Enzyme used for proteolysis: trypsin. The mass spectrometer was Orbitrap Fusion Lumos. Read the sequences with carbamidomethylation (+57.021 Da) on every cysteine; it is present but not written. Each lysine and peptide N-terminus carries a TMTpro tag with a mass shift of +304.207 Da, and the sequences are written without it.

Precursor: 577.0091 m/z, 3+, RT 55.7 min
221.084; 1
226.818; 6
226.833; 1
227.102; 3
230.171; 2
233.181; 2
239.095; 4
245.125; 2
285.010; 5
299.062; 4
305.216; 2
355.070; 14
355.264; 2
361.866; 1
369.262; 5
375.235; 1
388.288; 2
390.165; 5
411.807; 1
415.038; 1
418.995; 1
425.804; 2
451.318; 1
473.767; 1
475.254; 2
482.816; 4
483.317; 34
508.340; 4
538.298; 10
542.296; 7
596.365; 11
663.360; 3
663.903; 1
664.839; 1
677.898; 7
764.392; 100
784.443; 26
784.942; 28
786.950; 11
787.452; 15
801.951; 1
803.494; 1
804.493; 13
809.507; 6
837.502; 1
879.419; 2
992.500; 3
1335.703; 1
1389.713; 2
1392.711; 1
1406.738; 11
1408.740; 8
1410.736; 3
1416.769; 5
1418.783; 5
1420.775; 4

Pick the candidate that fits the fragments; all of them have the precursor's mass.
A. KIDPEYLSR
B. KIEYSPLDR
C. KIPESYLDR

A fits best.

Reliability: secure, 99%
Assigned peaks: 227.102 [PE internal]; 245.125 [y2-NH3]; 305.216 [cleaved tag]; 369.262 [b1^2]; 375.235 [y3]; 390.165 [PEY internal]; 425.804 [b2^2]; 483.317 [b3^2]; 538.298 [y4]; 596.365 [b5^2]; 677.898 [b6^2]; 764.392 [y6]; 879.419 [y7]; 992.500 [y8]